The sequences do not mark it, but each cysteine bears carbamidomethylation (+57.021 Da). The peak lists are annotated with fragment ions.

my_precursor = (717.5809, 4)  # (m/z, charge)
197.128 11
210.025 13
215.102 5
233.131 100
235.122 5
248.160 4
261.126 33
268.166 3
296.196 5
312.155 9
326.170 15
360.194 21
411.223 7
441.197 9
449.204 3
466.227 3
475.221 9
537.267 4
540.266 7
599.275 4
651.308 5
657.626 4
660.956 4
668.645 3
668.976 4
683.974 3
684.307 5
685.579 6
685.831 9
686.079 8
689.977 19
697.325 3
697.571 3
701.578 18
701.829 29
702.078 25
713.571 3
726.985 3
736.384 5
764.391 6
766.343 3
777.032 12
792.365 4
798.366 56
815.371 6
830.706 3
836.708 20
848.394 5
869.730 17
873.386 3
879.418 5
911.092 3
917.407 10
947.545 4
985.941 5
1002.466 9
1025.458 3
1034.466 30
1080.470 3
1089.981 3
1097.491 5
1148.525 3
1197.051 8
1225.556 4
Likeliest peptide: unidentified

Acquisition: Biological source: Homo sapiens. Sample conditions: strain: HEK293T; material: cells; genotype: FLAG-KAP1 overexpression. The sample was digested using trypsin. How were the spectra acquired? On Q Exactive, using HCD.